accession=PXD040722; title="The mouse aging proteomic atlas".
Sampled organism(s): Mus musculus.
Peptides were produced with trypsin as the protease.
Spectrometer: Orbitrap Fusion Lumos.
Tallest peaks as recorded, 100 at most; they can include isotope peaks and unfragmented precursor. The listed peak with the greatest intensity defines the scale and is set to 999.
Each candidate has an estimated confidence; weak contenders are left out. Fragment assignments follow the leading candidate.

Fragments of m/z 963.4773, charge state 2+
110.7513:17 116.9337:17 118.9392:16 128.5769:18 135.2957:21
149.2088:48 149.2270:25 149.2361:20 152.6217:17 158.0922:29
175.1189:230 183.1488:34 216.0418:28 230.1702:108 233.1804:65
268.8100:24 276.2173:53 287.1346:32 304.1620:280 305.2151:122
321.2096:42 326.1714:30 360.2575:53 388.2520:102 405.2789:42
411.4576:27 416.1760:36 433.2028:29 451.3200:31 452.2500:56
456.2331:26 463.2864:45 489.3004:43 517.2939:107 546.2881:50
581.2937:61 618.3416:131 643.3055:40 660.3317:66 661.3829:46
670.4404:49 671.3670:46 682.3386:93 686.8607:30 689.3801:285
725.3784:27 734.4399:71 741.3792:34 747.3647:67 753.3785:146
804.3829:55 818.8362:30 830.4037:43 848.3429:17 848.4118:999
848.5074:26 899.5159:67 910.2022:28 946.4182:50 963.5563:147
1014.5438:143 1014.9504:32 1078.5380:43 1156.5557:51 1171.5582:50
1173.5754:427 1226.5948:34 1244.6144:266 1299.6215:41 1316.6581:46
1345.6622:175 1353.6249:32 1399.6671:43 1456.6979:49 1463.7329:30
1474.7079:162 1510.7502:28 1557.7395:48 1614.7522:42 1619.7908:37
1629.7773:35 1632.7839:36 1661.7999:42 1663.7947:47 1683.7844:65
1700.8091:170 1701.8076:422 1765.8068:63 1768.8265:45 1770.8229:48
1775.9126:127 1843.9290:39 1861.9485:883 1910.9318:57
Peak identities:
848.4118	y7
1173.5754	y10
689.3801	b4-CH4SO
304.1620	y2
1244.6144	y11
175.1189	y1
1345.6622	y12
1474.7079	y13
753.3785	b4
1014.5438	b7-CH4SO
618.3416	b3-CH4SO
305.2151	tag ion
517.2939	b2-CH4SO
682.3386	b3
899.5159	b6-CH4SO
747.3647	y6
660.3317	y5
581.2937	b2
452.2500	b1
1156.5557	y10-NH3
946.4182	y8-NH3
546.2881	y4
1456.6979	y13-H2O
1316.6581	b10-CH4SO
830.4037	y7-H2O
1078.5380	b7
643.3055	y5-NH3
416.1760	y3-NH3
1226.5948	y11-H2O
287.1346	y2-NH3
326.1714	internal PID
433.2028	y3
158.0922	y1-NH3
725.3784	a4
Top candidate: (tmtpro)-M(ox)ETAPIDTSNIEER
Est. probability: 0.99
Alternative assignments: none in contention
PTMs: a TMTpro tag on the N-terminus and oxidation on M1
Elemental formula: C73[13C]7H133N19[15N]2O31S
Theoretical neutral mass: 1924.9373 Da
Mass error: +1.4 ppm
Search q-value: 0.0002
Protein match: Exosome complex component RRP45 (Exosc9, Q9JHI7)
Precursor neutral mass: 1924.940 Da
Order taken from the database: P5-D7